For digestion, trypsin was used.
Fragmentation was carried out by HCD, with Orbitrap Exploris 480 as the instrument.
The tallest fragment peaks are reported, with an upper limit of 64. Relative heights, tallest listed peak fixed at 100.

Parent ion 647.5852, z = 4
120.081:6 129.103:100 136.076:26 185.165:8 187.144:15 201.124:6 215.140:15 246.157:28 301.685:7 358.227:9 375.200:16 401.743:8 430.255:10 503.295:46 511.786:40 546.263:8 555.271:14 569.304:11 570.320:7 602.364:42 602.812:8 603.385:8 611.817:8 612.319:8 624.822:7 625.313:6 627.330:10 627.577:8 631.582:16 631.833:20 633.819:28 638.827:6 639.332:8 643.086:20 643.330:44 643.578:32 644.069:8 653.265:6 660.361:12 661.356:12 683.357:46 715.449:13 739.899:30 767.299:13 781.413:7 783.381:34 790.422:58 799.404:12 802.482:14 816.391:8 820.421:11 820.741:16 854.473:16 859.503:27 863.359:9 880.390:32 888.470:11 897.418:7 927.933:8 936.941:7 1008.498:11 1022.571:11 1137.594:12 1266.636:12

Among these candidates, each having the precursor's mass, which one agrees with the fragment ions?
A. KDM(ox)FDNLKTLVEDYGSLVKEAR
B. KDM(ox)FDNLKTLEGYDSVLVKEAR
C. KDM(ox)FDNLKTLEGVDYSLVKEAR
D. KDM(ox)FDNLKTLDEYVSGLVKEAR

KDM(ox)FDNLKTLVEDYGSLVKEAR (A).

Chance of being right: 99%
Fragment ions:
* 120.081 = imm. F
* 136.076 = imm. Y
* 187.144 = internal TL-CO
* 201.124 = internal SL
* 215.140 = internal TL
* 246.157 = y2
* 301.685 = y5++
* 358.227 = y6++
* 375.200 = y3
* 401.743 = y7++
* 430.255 = y8++
* 503.295 = y4
* 511.786 = y9++
* 546.263 = b9-H2O++
* 555.271 = b9++
* 569.304 = y10++
* 602.364 = y5
* 602.812 = b10-H2O++
* 611.817 = b10++
* 612.319 = b10++ 13C
* 624.822 = y11-H2O++
* 625.313 = y11-NH3++
* 631.582 = p-CH4SO++++
* 631.833 = p-CH4SO++++ 13C
* 633.819 = y11++
* 643.086 = p-H2O++++
* 643.330 = p-NH3++++
* 643.578 = p-NH3++++ 13C
* 653.265 = b5
* 683.357 = y12++
* 715.449 = y6
* 739.899 = y13++
* 767.299 = b6
* 781.413 = y14-H2O++
* 783.381 = b13++
* 790.422 = y14++
* 802.482 = y7
* 816.391 = b7-CH4SO
* 854.473 = y15++
* 859.503 = y8
* 863.359 = b7-NH3
* 880.390 = b7
* 927.933 = b16-H2O++
* 936.941 = b16++
* 1022.571 = y9
* 1137.594 = y10
* 1266.636 = y11